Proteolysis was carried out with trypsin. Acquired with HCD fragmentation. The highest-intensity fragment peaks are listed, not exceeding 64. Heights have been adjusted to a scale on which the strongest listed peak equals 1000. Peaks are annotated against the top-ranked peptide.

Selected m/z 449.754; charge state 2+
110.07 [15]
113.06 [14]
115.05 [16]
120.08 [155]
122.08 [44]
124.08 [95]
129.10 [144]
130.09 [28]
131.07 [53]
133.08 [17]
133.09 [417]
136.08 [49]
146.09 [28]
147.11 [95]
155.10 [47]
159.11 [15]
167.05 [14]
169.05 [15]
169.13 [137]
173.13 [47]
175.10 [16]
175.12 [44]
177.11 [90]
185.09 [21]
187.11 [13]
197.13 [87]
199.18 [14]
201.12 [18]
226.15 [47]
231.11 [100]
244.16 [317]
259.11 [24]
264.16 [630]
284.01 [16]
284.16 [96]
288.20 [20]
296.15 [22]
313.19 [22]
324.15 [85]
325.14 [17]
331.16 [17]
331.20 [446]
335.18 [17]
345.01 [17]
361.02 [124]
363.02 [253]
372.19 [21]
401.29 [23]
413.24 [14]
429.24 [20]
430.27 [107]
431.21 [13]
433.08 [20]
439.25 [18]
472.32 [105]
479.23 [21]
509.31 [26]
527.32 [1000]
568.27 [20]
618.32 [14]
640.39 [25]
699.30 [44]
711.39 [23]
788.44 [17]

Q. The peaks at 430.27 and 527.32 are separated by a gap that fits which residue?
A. Gap 97.05: proline (P), residue mass 97.05.

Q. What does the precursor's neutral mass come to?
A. 897.493 Da, the result of (m/z minus 1.00728) times 2.

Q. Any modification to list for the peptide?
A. Yes, the following: cyclisation to pyroglutamate on the N-terminus.

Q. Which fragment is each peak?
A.
| m/z | ion |
|---|---|
| 120.08 | imm F |
| 129.10 | y1-H2O |
| 130.09 | y1-NH3 |
| 147.11 | y1 |
| 159.11 | internal VS-CO |
| 169.13 | internal PV-CO |
| 185.09 | internal SP |
| 187.11 | internal VS |
| 197.13 | internal PV |
| 226.15 | y2-H2O |
| 231.11 | a2 |
| 244.16 | y2 |
| 259.11 | b2 |
| 264.16 | y5^2+ |
| 284.16 | internal PVS |
| 313.19 | y3-H2O |
| 331.20 | y3 |
| 372.19 | b3 |
| 413.24 | y4-NH3 |
| 430.27 | y4 |
| 509.31 | y5-H2O |
| 527.32 | y5 |
| 640.39 | y6 |

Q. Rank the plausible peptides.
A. (pyro)-QFLPVSPK (confidence 0.99)

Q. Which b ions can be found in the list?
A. b2 and b3.

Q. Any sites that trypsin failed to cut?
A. Zero missed sites.

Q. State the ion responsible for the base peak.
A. The ion at m/z 527.32 is y5, corresponding to the last 5 residues (PVSPK), charge 1+.

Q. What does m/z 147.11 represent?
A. m/z 147.11 is due to y1, that is, the last residue (K), charge 1+.